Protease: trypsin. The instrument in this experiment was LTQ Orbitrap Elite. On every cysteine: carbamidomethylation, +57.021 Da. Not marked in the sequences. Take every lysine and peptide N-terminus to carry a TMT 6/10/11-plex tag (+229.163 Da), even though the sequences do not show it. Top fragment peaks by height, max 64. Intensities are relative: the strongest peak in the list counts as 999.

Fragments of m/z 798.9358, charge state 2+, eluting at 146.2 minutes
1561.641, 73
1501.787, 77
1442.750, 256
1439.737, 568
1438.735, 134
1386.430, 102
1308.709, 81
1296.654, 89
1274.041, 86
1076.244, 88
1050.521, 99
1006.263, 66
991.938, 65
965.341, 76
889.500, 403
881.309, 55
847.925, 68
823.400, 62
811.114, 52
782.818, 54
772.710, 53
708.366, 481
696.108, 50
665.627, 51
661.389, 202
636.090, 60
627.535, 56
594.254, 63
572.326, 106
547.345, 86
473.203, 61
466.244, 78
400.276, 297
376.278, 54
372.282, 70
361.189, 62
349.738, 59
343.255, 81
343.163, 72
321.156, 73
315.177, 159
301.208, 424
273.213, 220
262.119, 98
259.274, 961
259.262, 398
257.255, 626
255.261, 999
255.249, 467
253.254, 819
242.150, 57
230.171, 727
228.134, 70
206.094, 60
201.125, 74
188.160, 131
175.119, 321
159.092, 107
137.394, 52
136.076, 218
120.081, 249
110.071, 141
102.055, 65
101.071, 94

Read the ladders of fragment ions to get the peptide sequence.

Precursor record: m/z 798.9358 | charge 2+ | neutral mass 1595.857 Da.

With water plus a proton (19.018) as the starting point, the y ladder from the C-terminus reads:
y1 175.119: +156.101 = R
y3 466.244: +291.125 = a mass that would fit Q + Y
y5 708.366: +242.122 = a mass that would fit E + L/I
y6 823.400: +115.034 = D
y8 1050.521: +227.121 = a mass that would fit A + R, or L/I + N, or Q + V
y10 1296.654: +246.133 = a mass that would fit F + V
Subtracting the last y ion from MH+: 300.21 = A with the terminal +229.16

b-ion ladder, read starting at the N-terminus, from a single proton (1.007):
b1 301.208: +300.201 = A with the terminal +229.16
b2 400.276: +99.068 = V
b3 547.345: +147.069 = F
b4 661.389: +114.044 = N
b6 889.500: +228.111 = a mass that would fit D + L/I, or E + V, or M + P

Across the two ladders, b 661.389 to the complement of y 823.400: 113.08 = L/I

From these steps alone: AVFNLD(242.122 Da)(291.125 Da)R. L is written for L/I.

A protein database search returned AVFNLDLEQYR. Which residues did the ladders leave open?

Gap 242.122 -> LE (242.127)
Gap 291.125 -> QY (291.122)
The peptide's calculated mass is 1595.851 Da.

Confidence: very high
Peak labels: cleaved tag at 230.171 | y5 at 708.366 | b1 at 301.208 | b6 at 889.500 | y1 at 175.119 | b2 at 400.276 | imm(F) at 120.081 | a1 at 273.213 | imm(Y) at 136.076 | b4 at 661.389 | y8 at 1050.521 | imm(Q) at 101.071 | y10 at 1296.654 | b3 at 547.345 | y3 at 466.244 | y2-NH3 at 321.156 | internal-NLD at 343.163 | a2 at 372.282 | imm(E) at 102.055 | internal-VFN at 361.189 | y6 at 823.400